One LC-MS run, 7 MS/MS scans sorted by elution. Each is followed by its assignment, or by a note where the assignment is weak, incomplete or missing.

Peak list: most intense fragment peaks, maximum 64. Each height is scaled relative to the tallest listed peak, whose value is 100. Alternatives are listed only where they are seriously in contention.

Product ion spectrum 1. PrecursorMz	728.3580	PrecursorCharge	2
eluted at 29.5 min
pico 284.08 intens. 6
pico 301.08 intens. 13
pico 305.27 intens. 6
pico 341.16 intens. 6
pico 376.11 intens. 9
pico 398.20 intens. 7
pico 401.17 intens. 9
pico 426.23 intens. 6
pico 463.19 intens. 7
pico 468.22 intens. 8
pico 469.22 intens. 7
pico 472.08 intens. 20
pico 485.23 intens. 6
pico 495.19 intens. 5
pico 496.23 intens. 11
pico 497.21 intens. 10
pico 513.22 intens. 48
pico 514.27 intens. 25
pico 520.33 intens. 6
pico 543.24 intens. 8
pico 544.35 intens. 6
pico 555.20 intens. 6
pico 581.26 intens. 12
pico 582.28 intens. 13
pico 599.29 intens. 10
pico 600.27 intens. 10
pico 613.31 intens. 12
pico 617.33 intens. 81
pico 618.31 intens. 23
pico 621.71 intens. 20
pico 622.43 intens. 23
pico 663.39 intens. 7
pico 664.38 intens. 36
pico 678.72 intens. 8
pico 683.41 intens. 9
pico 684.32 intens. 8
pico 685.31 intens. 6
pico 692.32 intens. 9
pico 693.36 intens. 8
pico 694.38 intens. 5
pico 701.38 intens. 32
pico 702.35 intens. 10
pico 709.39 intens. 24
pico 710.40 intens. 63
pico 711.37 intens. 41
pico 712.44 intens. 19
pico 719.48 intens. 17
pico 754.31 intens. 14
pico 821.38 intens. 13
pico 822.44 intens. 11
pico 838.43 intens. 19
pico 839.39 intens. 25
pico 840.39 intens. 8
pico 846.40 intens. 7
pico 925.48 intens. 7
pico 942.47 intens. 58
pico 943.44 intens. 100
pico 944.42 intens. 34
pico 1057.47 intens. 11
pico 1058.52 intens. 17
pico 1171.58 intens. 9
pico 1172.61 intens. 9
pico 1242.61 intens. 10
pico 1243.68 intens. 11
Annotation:
305.27	y3 +TGK
376.11	y4 +A
463.19	y5 +S
520.33	y6 +G
617.33	y7 +P
846.40	y9 +NN[Deamidated]
943.44	y10 +P
1058.52	y11 +D
1243.68	y13 +AN
622.43	y13++
284.08	b3 +VLA
398.20	b4 +N
513.22	b5 +D
839.39	b8 +PNN[Deamidated]
599.29	y7-H2O
600.27	y7-NH3
925.48	y10-H2O
495.19	b5-H2O
496.23	b5-NH3
821.38	b8-H2O
485.23	a5
582.28	a6
719.48	prec-H2O++
618.31	y7 isotope
840.39	b8 isotope
944.42	y10 isotope
Leading candidate: VLANDPNN[Deamidated]PGSATGK
Probability correct: 55%
Not ruled out: VLANDPN[Deamidated]NPGSATGK - 45%
Observed mass: 1454.701 Da

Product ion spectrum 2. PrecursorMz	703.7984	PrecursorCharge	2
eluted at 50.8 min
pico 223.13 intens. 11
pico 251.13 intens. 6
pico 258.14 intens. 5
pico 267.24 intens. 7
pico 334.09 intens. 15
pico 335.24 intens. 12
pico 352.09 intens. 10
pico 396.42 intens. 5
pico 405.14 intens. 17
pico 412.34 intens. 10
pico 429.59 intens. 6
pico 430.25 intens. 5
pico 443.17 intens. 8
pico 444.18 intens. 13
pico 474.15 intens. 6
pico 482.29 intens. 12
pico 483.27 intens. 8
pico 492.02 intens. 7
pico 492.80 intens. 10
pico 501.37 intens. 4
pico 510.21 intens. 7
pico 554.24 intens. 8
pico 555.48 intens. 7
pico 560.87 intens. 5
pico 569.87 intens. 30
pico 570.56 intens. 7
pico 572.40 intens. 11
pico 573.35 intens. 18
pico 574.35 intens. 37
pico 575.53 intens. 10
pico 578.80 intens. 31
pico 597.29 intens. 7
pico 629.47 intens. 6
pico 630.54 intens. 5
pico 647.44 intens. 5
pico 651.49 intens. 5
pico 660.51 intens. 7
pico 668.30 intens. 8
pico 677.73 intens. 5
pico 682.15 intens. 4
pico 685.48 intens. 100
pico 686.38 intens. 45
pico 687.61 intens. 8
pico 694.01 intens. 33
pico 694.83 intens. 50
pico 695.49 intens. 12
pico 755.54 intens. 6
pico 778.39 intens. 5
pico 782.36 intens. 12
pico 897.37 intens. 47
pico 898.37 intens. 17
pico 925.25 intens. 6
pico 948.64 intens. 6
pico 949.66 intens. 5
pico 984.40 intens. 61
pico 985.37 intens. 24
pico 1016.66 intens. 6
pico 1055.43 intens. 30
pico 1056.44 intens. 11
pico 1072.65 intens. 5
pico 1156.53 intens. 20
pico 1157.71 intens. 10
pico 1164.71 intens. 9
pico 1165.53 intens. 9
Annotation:
482.29	y4
597.29	y5 +D
782.36	y7 +GQ
897.37	y8 +N[Deamidated]
984.40	y9 +S
492.80	y9++
1055.43	y10 +A
1156.53	y11 +T
578.80	y11++
660.51	y12++ +Y
251.13	b2 +SY
352.09	b3 +T
510.21	b5 +AS
682.15	b7 +N[Deamidated]G
925.25	b9 +QD
569.87	y11-H2O++
334.09	b3-H2O
405.14	b4-H2O
223.13	a2
694.83	prec-H2O++
898.37	y8 isotope
985.37	y9 isotope
1056.44	y10 isotope
1157.71	y11 isotope
Leading candidate: SYTASN[Deamidated]GQDFGMK
Probability correct: 99%
Chemical formula: C59H87N15O23S
Observed mass: 1405.582 Da

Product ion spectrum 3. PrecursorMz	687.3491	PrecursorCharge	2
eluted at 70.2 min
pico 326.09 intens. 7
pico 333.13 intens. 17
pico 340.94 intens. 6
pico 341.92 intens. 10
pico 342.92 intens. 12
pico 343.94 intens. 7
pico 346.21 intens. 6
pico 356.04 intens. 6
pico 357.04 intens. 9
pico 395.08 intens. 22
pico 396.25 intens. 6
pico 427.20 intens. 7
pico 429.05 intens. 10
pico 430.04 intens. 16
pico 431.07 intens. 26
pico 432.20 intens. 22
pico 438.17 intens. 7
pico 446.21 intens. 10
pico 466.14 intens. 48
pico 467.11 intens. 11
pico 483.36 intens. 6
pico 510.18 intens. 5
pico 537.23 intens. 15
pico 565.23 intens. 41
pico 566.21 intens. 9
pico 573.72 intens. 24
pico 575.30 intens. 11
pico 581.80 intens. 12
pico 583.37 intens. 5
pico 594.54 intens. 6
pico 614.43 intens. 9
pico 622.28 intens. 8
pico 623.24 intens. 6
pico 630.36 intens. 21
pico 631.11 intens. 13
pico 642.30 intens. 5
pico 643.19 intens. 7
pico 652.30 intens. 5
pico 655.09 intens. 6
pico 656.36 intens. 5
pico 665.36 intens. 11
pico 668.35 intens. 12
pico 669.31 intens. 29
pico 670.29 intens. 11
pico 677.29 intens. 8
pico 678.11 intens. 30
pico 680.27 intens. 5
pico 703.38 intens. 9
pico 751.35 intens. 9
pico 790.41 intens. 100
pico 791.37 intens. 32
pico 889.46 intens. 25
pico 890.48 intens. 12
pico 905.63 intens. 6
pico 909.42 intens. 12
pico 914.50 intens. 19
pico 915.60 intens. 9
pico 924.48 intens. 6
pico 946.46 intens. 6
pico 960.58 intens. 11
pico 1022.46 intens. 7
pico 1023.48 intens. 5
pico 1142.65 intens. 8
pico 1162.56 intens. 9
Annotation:
333.13	y3 +SAR
446.21	y4 +I
575.30	y5 +E
703.38	y6 +Q
790.41	y7 +S
889.46	y8 +V
960.58	y9 +A
573.72	y10++ +W
622.28	y11++ +P
583.37	b5
395.08	b3-H2O
466.14	b4-H2O
565.23	b5-H2O
652.30	b6-H2O
909.42	b8-H2O
1022.46	b9-H2O
642.30	a6
678.11	prec-H2O++
396.25	b3-H2O isotope
467.11	b4-H2O isotope
566.21	b5-H2O isotope
791.37	y7 isotope
890.48	y8 isotope
Leading candidate: EPWAVSQEISAR via the M+1 peak
Probability correct: 99%
Chemical formula: C60H93N17O20
Observed mass: 1372.684 Da (M+1 peak)

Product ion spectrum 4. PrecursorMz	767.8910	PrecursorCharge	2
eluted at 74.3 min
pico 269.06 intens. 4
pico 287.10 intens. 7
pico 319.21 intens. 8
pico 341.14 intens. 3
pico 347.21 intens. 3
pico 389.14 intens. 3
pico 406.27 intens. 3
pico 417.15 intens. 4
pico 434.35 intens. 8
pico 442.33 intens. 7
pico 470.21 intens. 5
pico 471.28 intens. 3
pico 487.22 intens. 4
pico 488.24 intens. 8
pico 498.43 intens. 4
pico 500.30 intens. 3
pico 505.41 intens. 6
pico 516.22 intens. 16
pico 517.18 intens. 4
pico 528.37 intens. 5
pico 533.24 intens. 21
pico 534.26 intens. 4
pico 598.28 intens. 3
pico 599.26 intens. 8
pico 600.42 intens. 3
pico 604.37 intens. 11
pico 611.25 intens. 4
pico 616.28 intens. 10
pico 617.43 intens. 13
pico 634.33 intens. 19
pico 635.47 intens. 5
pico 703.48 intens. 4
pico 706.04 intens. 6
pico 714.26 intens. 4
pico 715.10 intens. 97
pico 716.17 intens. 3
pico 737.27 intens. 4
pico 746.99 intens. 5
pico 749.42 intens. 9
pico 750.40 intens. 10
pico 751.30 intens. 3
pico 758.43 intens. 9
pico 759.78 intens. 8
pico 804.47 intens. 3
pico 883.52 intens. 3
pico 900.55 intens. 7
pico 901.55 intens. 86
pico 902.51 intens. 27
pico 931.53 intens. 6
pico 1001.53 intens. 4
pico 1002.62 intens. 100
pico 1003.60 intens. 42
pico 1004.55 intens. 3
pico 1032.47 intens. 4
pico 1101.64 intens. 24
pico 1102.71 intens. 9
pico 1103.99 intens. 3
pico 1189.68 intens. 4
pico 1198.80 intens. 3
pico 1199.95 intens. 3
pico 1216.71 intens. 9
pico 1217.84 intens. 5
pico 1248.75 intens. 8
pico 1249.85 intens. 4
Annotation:
319.21	y3 +N[Deamidated]GK
604.37	y6 +TAI
703.48	y7 +V
901.55	y9 +PT
1002.62	y10 +T
1101.64	y11 +V
1248.75	y12 +F
287.10	b3 +NGD
434.35	b4 +F
533.24	b5 +V
634.33	b6 +T
931.53	b9 +PTV
1032.47	b10 +T
1216.71	b12 +AI
883.52	y9-H2O
269.06	b3-H2O
417.15	b4-NH3
516.22	b5-NH3
616.28	b6-H2O
617.43	b6-NH3
714.26	b7-NH3
1198.80	b12-H2O
406.27	a4
517.18	b5-NH3 isotope
534.26	b5 isotope
635.47	b6 isotope
902.51	y9 isotope
1003.60	y10 isotope
1102.71	y11 isotope
1199.95	b12-H2O isotope
1217.84	b12 isotope
1249.85	y12 isotope
Leading candidate: NGDFVTPTVTAIN[Deamidated]GK
Probability correct: 95%
Chemical formula: C67H107N17O24
Observed mass: 1533.767 Da

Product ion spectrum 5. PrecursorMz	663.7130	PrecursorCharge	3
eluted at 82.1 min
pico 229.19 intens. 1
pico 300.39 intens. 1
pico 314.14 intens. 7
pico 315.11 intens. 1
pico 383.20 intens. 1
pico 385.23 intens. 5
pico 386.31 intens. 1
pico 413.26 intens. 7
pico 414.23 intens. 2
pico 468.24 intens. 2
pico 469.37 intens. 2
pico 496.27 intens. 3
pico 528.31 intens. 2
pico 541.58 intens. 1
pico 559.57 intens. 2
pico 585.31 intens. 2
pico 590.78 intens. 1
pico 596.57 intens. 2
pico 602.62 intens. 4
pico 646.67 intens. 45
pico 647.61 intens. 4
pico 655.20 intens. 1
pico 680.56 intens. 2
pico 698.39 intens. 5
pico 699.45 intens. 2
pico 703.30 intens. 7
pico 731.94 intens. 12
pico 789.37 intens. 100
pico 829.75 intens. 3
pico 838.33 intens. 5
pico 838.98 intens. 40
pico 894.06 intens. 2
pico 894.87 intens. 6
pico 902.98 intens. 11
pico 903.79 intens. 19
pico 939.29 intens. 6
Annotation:
646.67	y11++
703.30	y12++ +I
789.37	y14++ +N[Deamidated]G
838.98	y15++ +V
559.57	y15+++
902.98	y16++ +E
602.62	y16+++
314.14	b3 +LAE
413.26	b4 +V
698.39	b7 +N[Deamidated]GI
385.23	a4
414.23	b4 isotope
699.45	b7 isotope
Leading candidate: LAEVN[Deamidated]GIPLNRPLQIGQR
Probability correct: 55%
Not ruled out: LAEVNGIPLNRPLQIGQ[Deamidated]R - 5%; LAEVNGIPLNRPLQ[Deamidated]IGQR - 5%
Observed mass: 1988.117 Da

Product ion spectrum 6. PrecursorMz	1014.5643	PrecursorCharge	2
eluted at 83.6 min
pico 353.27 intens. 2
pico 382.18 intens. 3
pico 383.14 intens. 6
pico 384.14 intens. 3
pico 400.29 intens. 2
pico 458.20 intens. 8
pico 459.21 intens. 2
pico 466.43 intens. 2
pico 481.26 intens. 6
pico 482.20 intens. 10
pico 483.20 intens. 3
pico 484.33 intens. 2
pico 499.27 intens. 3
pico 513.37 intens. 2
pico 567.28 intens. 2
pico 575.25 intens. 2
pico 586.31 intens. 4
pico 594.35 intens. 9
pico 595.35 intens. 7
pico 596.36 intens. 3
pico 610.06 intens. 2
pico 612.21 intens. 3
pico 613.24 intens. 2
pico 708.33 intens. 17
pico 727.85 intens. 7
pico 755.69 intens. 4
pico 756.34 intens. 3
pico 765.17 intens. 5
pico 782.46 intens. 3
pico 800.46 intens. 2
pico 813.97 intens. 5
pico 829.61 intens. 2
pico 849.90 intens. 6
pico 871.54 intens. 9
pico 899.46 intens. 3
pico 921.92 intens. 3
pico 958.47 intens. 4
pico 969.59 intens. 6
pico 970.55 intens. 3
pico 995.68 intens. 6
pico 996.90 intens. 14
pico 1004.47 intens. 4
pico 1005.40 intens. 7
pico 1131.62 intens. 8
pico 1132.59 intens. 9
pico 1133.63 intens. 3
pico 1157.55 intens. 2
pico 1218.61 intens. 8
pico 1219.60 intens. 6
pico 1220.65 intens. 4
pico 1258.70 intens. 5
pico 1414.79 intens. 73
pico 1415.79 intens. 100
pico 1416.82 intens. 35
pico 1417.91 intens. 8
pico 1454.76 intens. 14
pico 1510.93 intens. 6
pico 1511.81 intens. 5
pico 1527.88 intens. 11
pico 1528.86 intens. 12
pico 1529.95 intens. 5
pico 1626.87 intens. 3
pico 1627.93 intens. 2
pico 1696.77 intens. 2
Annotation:
458.20	y4
586.31	y5 +K
800.46	y7 +TI
1131.62	y10 +PSF
1218.61	y11 +S
1414.79	y13 +PV
708.33	y13++
1527.88	y14 +I
1626.87	y15 +V
813.97	y15++
400.29	b4
499.27	b5 +V
782.46	y7-H2O
1510.93	y14-NH3
382.18	b4-H2O
383.14	b4-NH3
481.26	b5-H2O
482.20	b5-NH3
594.35	b6-H2O
459.21	y4 isotope
483.20	b5-NH3 isotope
1219.60	y11 isotope
1511.81	y14-NH3 isotope
1528.86	y14 isotope
1627.93	y15 isotope
Leading candidate: QTVAVIPVSPSFTIKPGER via the M+2 peak
Probability correct: 60%
Not ruled out: Q[Deamidated]TVAVIPVSPSFTIKPGER via the M+1 peak - 30%
Observed mass: 2027.114 Da (M+2 peak)

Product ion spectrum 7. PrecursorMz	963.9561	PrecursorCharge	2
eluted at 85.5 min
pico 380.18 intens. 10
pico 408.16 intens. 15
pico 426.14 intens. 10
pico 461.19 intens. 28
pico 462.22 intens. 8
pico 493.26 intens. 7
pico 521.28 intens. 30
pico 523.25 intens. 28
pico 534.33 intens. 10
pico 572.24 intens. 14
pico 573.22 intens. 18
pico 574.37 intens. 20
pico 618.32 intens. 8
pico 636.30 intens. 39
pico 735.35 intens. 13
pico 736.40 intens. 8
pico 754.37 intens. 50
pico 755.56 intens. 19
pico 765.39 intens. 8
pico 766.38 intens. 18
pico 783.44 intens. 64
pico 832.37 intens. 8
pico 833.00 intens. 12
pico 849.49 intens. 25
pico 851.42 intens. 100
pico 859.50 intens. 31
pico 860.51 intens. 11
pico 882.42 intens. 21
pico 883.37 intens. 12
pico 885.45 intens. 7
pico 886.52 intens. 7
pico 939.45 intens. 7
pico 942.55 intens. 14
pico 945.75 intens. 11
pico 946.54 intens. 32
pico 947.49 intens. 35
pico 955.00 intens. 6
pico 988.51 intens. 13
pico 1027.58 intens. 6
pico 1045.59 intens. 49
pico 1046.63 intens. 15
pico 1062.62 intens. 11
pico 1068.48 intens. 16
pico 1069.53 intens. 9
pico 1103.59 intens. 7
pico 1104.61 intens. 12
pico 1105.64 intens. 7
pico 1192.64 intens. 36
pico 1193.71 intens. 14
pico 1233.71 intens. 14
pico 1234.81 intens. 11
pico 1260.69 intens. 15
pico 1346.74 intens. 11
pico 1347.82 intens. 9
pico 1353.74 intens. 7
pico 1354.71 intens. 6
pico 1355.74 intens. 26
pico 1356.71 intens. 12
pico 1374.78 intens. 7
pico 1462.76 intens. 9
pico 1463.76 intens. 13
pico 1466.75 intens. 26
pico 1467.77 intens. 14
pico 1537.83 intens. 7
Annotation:
461.19	y4
574.37	y5 +I
859.50	y8 +N[Deamidated]GL
988.51	y9 +E
1045.59	y10 +G
523.25	y10++
1192.64	y11 +F
1355.74	y12 +Y
572.24	b5
735.35	b6 +Y
882.42	b7 +F
939.45	b8 +G
1068.48	b9 +E
1353.74	b12 +N[Deamidated]GL
1466.75	b13 +I
1537.83	b14 +A
1027.58	y10-H2O
783.44	y14-H2O++
955.00	prec-H2O++
462.22	y4 isotope
860.51	y8 isotope
883.37	b7 isotope
1046.63	y10 isotope
1069.53	b9 isotope
1193.71	y11 isotope
1354.71	b12 isotope
1356.71	y12 isotope
1467.77	b13 isotope
Leading candidate: DVEEVYFGEN[Deamidated]GLIANTR
Probability correct: 95%
Chemical formula: C84H127N21O31
Observed mass: 1925.898 Da

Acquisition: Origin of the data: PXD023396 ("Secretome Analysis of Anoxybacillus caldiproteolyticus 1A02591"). Organism: Thermaerobacillus caldiproteolyticus. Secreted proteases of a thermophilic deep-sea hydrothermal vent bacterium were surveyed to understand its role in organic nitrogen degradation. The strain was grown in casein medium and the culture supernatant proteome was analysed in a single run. Culture supernatant after 12 h at 55°C in casein medium; proteins precipitated with TCA/acetone, denatured in guanidine-HCl, reduced, alkylated, trypsin digested, ZipTip C18 desalted; LC-MS/MS on LTQ Orbitrap Elite. Enzymatic digestion was performed using trypsin. Acquisition details: instrument LTQ Orbitrap Elite, fragmentation CID. Fragments were measured at unit resolution, so match them within 0.5 m/z.